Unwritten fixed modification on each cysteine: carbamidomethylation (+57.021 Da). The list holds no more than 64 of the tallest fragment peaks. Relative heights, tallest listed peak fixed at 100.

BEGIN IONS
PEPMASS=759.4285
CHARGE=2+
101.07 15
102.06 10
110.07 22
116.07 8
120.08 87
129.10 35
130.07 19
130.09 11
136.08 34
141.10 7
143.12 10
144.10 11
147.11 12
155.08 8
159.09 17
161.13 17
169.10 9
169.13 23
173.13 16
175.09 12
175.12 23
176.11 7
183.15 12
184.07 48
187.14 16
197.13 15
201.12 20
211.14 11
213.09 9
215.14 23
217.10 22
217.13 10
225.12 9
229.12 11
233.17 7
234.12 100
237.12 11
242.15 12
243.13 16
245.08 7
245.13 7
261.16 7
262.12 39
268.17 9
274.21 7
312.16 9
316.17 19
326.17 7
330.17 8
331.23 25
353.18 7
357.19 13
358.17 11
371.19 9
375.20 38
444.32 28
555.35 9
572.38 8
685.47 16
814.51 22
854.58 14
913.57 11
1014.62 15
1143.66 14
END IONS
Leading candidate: not identified
Observed mass: 1516.842 Da

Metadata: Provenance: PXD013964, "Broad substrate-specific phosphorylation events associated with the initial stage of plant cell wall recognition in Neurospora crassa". Organism(s): Neurospora crassa. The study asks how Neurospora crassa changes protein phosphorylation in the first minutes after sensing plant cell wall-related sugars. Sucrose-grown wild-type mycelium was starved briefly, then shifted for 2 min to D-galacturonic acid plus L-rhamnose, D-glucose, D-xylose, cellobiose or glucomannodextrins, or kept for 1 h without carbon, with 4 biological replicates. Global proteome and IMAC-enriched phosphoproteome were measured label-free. Experimental condition: strain: FGSC 2489; genotype: wild type; medium: Vogel's salts, pre-grown on 2% sucrose; treatment: D-galacturonic acid + L-rhamnose; dose: 1 mM each; time: 2 minute. The protease here was trypsin. Which instrument? Q Exactive.